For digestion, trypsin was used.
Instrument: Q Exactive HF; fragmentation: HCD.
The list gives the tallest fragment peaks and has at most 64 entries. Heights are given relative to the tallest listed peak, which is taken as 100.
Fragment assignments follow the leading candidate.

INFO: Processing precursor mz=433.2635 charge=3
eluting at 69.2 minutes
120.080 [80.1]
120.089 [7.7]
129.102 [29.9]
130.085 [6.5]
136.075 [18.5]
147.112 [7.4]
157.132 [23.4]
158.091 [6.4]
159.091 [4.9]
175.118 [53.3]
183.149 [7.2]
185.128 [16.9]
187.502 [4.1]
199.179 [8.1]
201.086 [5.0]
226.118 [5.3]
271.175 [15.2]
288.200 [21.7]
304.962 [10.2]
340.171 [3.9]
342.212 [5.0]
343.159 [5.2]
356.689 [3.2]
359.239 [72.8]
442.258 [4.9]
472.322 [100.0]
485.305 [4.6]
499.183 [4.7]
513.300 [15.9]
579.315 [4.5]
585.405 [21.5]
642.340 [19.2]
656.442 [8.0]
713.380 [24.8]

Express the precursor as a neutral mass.
The neutral mass is 1296.769 Da, from (m/z − 1.00728) × 3.

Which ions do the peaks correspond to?
472.322 is y(4) | 359.239 is y(3) | 175.118 is y(1) | 713.380 is b(7) | 157.132 is internal-AL-CO | 288.200 is y(2) | 585.405 is y(5) | 642.340 is b(6) | 185.128 is internal-AL | 513.300 is b(5) | 271.175 is y(2)-NH3 | 656.442 is y(6) | 158.091 is y(1)-NH3 | 343.159 is internal-AAEA | 342.212 is y(3)-NH3 | 201.086 is internal-EA | 485.305 is a(5)

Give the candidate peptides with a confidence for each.
KLEAAEALLALR 99%

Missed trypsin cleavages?
Missed sites: 1, after K1.

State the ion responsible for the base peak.
The m/z 472.322 peak is y(4), meaning the last 4 residues (LALR), charge 1+.

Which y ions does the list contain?
y1, y2, y3, y4, y5 and y6.

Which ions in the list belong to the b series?
b5, b6 and b7.